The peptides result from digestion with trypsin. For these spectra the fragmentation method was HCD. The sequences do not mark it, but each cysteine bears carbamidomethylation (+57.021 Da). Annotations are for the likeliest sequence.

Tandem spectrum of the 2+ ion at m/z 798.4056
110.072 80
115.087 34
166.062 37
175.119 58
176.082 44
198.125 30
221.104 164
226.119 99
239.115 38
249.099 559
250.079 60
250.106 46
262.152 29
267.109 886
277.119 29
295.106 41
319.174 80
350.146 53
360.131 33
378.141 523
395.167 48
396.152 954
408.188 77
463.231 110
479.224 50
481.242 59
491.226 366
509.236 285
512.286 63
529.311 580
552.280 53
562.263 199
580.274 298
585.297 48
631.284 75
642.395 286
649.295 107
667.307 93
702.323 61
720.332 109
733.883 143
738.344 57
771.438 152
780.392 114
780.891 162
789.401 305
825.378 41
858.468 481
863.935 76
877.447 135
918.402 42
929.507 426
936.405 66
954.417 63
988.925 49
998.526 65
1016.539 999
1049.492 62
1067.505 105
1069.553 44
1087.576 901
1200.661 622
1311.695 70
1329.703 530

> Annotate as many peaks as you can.
175.119,y1 +R
262.152,y2 +S
319.174,y3 +G
529.311,y5 +PL
642.395,y6 +L
771.438,y7 +E
858.468,y8 +S
929.507,y9 +A
1016.539,y10 +S
1087.576,y11 +A
1200.661,y12 +L
1329.703,y13 +Q[+0.9840]
733.883,y14^2 +H
267.109,b2 +EH
396.152,b3 +Q[+0.9840]
509.236,b4 +L
580.274,b5 +A
667.307,b6 +S
738.344,b7 +A
825.378,b8 +S
954.417,b9 +E
1067.505,b10 +L
512.286,y5-NH3
998.526,y10-H2O
1311.695,y13-H2O
249.099,b2-H2O
378.141,b3-H2O
491.226,b4-H2O
562.263,b5-H2O
649.295,b6-H2O
720.332,b7-H2O
936.405,b9-H2O
1049.492,b10-H2O
239.115,a2
481.242,a4
552.280,a5
789.401,prec-H2O^2
110.072,Imm-H

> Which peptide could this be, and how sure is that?
EHQ[+0.9840]LASASELPLGSR (0.99)

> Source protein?
Protein ZNRD2 (ZNRD2, O60232), residues 98 to 112.